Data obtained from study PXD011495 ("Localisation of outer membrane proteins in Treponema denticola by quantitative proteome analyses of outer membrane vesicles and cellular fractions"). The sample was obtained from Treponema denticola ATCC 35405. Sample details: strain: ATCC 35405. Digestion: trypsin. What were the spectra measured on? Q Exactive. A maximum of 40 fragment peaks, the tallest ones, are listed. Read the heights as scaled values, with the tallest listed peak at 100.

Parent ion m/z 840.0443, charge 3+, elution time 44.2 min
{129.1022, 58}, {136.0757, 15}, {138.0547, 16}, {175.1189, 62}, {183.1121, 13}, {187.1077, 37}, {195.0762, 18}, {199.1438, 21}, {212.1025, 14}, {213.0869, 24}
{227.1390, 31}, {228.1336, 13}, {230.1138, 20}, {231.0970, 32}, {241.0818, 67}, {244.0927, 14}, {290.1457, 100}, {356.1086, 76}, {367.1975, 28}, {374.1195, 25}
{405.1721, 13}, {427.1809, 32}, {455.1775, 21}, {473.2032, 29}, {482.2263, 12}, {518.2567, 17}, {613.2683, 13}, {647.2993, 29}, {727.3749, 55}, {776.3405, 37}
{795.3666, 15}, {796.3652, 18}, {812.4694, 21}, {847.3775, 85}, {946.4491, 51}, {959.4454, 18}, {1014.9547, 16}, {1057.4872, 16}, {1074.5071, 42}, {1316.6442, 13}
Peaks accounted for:
* 175.1189 = y1 +R
* 290.1457 = y2 +D
* 405.1721 = y3 +D
* 518.2567 = y4 +L
* 647.2993 = y5 +E
* 776.3405 = y6 +E
* 847.3775 = y7 +A
* 946.4491 = y8 +V
* 1074.5071 = y9 +Q
* 1316.6442 = y11 +NK
* 959.4454 = y16^2
* 374.1195 = b3 +EED
* 1057.4872 = b18^2
* 1014.9547 = y17-NH3^2
* 241.0818 = b2-H2O
* 356.1086 = b3-H2O
* 455.1775 = b4-H2O
* 231.0970 = a2
* 212.1025 = internal QT-H2O
* 228.1336 = internal VQ
* 230.1138 = internal QT
* 244.0927 = internal EN
ID: EEDVQTQENENKQVAEELDDR
Confidence: 99%
Other contenders: -
Molecular formula: C100H160N30O46 | Bond coverage: 12 of 20 | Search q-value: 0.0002 | Species: Treponema denticola | Residues the ladder does not order: E1-D3, V4-Q5, T6-E10, N11-K12